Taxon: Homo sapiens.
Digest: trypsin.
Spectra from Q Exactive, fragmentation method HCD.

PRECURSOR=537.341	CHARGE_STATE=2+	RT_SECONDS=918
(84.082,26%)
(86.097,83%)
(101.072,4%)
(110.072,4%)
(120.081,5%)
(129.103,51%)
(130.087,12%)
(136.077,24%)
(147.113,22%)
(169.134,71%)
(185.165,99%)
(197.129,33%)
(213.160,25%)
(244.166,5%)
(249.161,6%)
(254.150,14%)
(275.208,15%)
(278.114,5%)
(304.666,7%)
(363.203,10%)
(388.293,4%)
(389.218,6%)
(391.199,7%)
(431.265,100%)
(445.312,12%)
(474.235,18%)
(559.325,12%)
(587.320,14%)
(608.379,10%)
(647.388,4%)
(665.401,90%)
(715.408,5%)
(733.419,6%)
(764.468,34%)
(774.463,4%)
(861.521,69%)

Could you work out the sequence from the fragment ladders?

Taking the precursor at m/z 537.341 with its charge of 2+, we get a neutral mass of 1072.667 Da.

y ladder from the C-terminus, baseline water + proton = 19.018:
y1 147.113: +128.095 = K
y2 275.208: +128.095 = K
y3 388.293: +113.085 = L/I
y4 445.312: +57.019 = G
y5 608.379: +163.067 = Y
y6 665.401: +57.022 = G
y7 764.468: +99.067 = V
y8 861.521: +97.053 = P
Difference between MH+ and the last y ion: 212.15 = a gap that may be L/I + V (this step gives no order)

Sequence with mass gaps: <212.15>PVGYGLKK. Leu and Ile weigh the same, so both are written L.

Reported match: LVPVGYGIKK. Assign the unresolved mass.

Gap 212.15 -> LV (212.152)
The whole peptide comes to 1072.664 Da, against 1072.667 measured.

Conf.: secure, 99%
Marked peaks:
m/z 431.265: y8^2
m/z 185.165: a2
m/z 665.401: y6
m/z 86.097: L/I immonium
m/z 169.134: internal-VP-28
m/z 861.521: y8
m/z 129.103: y1-18
m/z 764.468: y7
m/z 197.129: internal-VP
m/z 84.082: K-17 immonium
m/z 213.160: b2
m/z 136.077: Y immonium
m/z 147.113: y1
m/z 474.235: internal-PVGYG
m/z 275.208: y2
m/z 587.320: internal-PVGYGI
m/z 254.150: internal-PVG
m/z 445.312: y4
m/z 130.087: y1-17
m/z 608.379: y5
m/z 391.199: internal-GYGI
m/z 278.114: internal-GYG
m/z 388.293: y3